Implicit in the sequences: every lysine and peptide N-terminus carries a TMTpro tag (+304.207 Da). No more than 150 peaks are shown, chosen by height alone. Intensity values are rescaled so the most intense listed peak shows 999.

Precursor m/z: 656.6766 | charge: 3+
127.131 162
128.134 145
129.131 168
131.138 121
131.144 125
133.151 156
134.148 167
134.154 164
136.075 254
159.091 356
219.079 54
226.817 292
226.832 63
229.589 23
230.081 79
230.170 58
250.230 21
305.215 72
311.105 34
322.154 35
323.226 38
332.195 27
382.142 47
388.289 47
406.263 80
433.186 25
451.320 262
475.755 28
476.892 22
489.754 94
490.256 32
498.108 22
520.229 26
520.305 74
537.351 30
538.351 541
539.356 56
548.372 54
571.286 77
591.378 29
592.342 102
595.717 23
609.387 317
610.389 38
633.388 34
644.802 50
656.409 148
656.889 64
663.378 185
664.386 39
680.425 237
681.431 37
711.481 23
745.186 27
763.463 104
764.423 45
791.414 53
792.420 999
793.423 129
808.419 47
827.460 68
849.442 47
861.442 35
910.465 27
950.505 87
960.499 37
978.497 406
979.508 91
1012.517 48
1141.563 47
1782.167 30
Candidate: TWAEWYM[Oxidation]AASK, firm, 99%
Explained intensity: 76%; Backbone bonds with an ion: 10 of 10; Protein's organism: Bdellovibrio bacteriovorus; Observed mass: 1967.008 Da; Residues the ladder does not order: none
Peak labels: 127.131 tag reporter, 128.134 tag reporter, 129.131 tag reporter, 131.138 tag reporter, 131.144 tag reporter, 133.151 tag reporter, 134.148 tag reporter, 134.154 tag reporter, 136.075 immonium Y, 159.091 immonium W, 219.079 M[Oxidation]A internal, 305.215 tag ion, 311.105 YM[Oxidation] internal, 382.142 YM[Oxidation]A internal, 406.263 b1, 451.320 y1, 538.351 y2, 539.356 y2 isotope, 591.378 y3-H2O, 592.342 b2, 609.387 y3, 610.389 y3 isotope, 663.378 b3, 664.386 b3 isotope, 680.425 y4, 681.431 y4 isotope, 763.463 y5-CH4SO, 764.423 a4, 792.420 b4, 793.423 b4 isotope, 827.460 y5, 950.505 a5, 978.497 b5, 979.508 b5 isotope, 1141.563 b6

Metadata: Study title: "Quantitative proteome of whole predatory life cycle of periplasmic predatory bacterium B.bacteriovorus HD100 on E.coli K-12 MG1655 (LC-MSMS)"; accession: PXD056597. The specimen is from Bdellovibrio bacteriovorus HD100. The study measures the proteome of the predatory bacterium Bdellovibrio bacteriovorus HD100 across its whole predatory life cycle on Escherichia coli K-12 MG1655 prey, sampling from 15 min to 7 h after mixing, plus attack-phase predator and prey-only controls. Each biological replicate (five in total) was TMTpro 18-plex labelled with a pooled reference, then fractionated at high pH before LC-MS/MS. Conditions of this sample: strain: HD100 and K-12 MG1655; material: cell pellet; genotype: wild type; medium: Ca/HEPES buffer. Cleavage enzyme: trypsin. Measured on Orbitrap Fusion Lumos.